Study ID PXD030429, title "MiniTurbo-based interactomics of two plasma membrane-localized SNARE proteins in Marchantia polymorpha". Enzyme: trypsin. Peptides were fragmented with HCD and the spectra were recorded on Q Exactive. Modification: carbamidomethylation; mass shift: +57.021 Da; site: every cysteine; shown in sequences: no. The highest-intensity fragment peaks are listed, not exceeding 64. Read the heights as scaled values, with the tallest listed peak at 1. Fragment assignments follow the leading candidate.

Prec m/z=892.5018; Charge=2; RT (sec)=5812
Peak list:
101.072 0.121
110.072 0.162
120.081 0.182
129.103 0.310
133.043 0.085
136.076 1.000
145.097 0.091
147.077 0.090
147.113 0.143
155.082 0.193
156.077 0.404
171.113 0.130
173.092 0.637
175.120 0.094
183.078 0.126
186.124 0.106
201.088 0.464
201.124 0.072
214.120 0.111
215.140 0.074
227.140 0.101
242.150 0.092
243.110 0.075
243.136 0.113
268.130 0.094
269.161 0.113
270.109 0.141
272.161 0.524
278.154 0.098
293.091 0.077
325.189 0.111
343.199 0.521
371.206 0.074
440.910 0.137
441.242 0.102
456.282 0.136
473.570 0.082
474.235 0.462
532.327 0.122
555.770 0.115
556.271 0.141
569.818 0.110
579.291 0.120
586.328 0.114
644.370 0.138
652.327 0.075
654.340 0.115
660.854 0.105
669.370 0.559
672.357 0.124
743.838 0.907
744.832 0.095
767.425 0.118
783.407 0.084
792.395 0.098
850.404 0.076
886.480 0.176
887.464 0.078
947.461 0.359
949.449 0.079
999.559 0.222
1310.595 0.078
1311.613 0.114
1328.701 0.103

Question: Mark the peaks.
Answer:
644.370	y6
886.480	y8 +NQ
999.559	y9 +L
173.092	b2 +TA
272.161	b3 +V
343.199	b4 +A
456.282	b5 +I
672.357	b7 +DT
155.082	b2-H2O
325.189	b4-H2O
654.340	b7-H2O
767.425	b8-H2O
145.097	a2
242.150	internal-AVA
371.206	internal-NQK
101.072	imm. Q

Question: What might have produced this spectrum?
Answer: TAVAIDTILNQKGQNVV [very strong, 99%]

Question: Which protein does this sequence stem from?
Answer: ATP synthase subunit alpha, chloroplastic (atpA, P06283), residues 177 to 193.

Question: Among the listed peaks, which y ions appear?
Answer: y6, y8 and y9.

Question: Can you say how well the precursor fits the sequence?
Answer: The computed m/z is 892.4993; the error is therefore +2.8 ppm.